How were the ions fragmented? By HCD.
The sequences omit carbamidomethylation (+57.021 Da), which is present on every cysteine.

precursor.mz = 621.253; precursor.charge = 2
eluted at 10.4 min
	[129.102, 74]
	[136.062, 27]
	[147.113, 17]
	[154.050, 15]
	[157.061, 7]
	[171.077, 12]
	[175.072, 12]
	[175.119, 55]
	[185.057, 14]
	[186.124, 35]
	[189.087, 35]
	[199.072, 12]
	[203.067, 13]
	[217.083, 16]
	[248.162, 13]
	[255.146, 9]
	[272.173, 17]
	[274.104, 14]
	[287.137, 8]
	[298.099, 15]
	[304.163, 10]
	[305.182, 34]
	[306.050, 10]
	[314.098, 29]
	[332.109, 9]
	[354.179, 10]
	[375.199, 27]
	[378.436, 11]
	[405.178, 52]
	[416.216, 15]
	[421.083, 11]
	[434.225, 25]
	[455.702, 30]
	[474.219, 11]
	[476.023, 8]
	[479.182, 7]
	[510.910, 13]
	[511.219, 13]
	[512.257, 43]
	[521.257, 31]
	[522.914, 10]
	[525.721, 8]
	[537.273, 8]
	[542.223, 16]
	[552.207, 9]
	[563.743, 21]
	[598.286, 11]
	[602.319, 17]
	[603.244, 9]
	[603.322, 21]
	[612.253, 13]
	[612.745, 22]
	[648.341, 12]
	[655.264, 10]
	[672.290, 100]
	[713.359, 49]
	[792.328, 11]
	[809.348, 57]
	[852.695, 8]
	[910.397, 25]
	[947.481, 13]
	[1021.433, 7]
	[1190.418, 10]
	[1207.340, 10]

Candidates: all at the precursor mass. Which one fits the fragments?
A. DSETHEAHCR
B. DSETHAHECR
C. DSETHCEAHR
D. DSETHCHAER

Selected: D, DSETHCHAER.

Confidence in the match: 0.99
Peak annotations: y5 = 672.290 | y6 = 809.348 | y1 = 175.119 | y6 2+ = 405.178 | y4 = 512.257 | int SE-CO = 189.087 | y7 2+ = 455.702 | b3-H2O = 314.098 | y3 = 375.199 | y7 = 910.397 | p-NH3 2+ = 612.745 | y9 2+ = 563.743 | int SE = 217.083 | int HC = 298.099 | b2-H2O = 185.057 | p-H2O 2+ = 612.253 | b2 = 203.067 | y8-H2O 2+ = 511.219 | int SE-H2O = 199.072 | a2 = 175.072 | y6-NH3 = 792.328 | y2 = 304.163 | y5-NH3 = 655.264 | b3 = 332.109 | b5-H2O = 552.207 | y2-NH3 = 287.137 | y8-H2O = 1021.433